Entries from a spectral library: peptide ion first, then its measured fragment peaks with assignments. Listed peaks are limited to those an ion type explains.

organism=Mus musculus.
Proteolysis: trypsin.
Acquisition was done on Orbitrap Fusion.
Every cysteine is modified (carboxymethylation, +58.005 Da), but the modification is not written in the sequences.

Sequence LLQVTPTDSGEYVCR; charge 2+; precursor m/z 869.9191
peak 175.120 / 1 y1
peak 199.180 / 12 a2
peak 200.139 / 5 internal QV-CO
peak 227.175 / 7 b2
peak 228.134 / 6 internal QV
peak 242.150 / 6 internal LQ
peak 311.171 / 5 internal QVT-H2O
peak 329.181 / 5 internal QVT
peak 336.134 / 3 y2
peak 341.218 / 4 internal LQV
peak 355.234 / 34 b3
peak 426.309 / 3 a4
peak 442.266 / 3 internal LQVT
peak 454.303 / 10 b4
peak 537.339 / 5 b5-H2O
peak 538.332 / 3 b5-NH3
peak 555.351 / 8 b5
peak 592.748 / 7 y10²⁺
peak 598.266 / 3 y4
peak 634.273 / 1 y11-H2O²⁺
peak 634.774 / 2 y11-H2O²⁺ iso1
peak 643.274 / 4 y11²⁺
peak 643.771 / 4 y11²⁺ iso1
peak 747.833 / 6 y13-H2O²⁺
peak 748.333 / 6 y13-NH3²⁺
peak 784.324 / 3 y6
peak 860.899 / 2 prec-H2O²⁺
peak 986.385 / 4 y8
peak 1087.432 / 2 y9
peak 1088.433 / 3 y9 iso1
peak 1167.475 / 2 y10-NH3
peak 1184.486 / 100 y10
peak 1285.531 / 37 y11
peak 1384.602 / 20 y12
peak 1512.664 / 2 y13
Probability correct: 99%